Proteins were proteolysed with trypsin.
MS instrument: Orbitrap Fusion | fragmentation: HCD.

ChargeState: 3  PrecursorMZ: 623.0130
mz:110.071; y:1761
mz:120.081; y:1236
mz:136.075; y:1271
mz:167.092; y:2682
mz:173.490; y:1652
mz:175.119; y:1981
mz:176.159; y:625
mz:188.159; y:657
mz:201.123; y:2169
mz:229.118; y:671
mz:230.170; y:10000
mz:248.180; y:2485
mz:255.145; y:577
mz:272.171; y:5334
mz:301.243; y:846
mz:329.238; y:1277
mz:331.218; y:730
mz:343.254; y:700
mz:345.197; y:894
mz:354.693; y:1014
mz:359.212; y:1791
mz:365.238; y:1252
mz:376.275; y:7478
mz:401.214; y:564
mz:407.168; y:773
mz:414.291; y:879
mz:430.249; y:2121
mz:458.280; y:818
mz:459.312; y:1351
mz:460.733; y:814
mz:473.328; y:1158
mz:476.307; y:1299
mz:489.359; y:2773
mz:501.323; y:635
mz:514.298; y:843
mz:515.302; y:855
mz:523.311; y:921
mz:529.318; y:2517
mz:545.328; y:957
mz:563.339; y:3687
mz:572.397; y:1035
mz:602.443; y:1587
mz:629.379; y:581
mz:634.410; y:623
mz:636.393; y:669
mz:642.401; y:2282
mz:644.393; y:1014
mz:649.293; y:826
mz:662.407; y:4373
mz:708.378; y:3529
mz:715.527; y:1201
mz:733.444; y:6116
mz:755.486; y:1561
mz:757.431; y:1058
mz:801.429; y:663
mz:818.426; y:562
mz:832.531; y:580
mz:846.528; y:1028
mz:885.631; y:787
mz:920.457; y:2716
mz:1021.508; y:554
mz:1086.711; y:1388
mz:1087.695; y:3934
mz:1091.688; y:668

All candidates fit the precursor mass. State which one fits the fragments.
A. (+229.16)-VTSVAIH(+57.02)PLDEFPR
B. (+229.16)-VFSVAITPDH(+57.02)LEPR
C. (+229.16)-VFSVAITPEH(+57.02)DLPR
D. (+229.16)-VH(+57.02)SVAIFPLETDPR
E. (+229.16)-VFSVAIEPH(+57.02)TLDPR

The peptide is (+229.16)-VFSVAITPDH(+57.02)LEPR (B).

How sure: 0.90
Matched peaks: intact tag 230.170, b5 733.444, y2 272.171, b4 662.407, b3 563.339, y5 708.378, y7 920.457, y1 175.119, imm(H) 110.071, b2 476.307, b1 329.238, imm(F) 120.081, b6 846.528, y5(2+) 354.693, b4-H2O 644.393, b3-H2O 545.328, a1 301.243, y4 514.298, int(PDH(+57.02)LE) 649.293, y7(2+) 460.733, int(PDH(+57.02)) 407.168, a4 634.410, y2-NH3 255.145, y3 401.214, y8 1021.508